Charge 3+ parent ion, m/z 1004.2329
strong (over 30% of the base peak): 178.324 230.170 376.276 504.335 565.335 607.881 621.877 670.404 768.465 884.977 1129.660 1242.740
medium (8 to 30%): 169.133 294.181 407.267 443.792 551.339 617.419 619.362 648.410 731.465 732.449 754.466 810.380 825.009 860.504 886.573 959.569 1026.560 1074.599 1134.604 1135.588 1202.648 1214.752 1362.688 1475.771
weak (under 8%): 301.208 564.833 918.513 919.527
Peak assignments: y_1 +K(tmt) at 376.276 | y_2 +Q at 504.335 | y_3 +L at 617.419 | y_4 +N at 731.465 | y_5 +E at 860.504 | y_6 +V at 959.569 | y_7 +D at 1074.599 | y_8 +Q at 1202.648 | y_9 +C(cam) at 1362.688 | y_10 +I at 1475.771 | y_13++ +PPV at 884.977 | b_1 +(tmt)-A at 301.208 | b_4 +LK(tmt)D at 886.573 | b_4++ at 443.792 | b_6 +EN at 1129.660 | b_6++ at 565.335 | b_7 +L at 1242.740 | b_7++ at 621.877 | b_8++ +P at 670.404 | b_10++ +PV at 768.465 | b_11++ +I at 825.009 | b_14++ +C(cam)QD at 1026.560 | a_7 at 1214.752 | internal-PPV at 294.181 | internal-LPPV at 407.267 | tag ion at 230.170
Match: (tmt)-ALK(tmt)DENLPPVIC(cam)QDVENLQK(tmt)
Confidence: 0.99
Monoisotopic mass: 3009.6777 Da
Share of listed intensity explained: 79%
Cleavages seen: 15 of 19
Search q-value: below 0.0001
Protein's organism: Homo sapiens

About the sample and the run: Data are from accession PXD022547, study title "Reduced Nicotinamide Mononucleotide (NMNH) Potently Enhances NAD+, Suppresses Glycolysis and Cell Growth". Sample from Homo sapiens. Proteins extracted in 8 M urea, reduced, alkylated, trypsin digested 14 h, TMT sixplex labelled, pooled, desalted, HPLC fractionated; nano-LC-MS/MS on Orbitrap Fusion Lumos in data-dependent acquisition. Recorded for this sample: material: cultured cells. The protease used was trypsin. These are HCD spectra acquired on Orbitrap Fusion Lumos.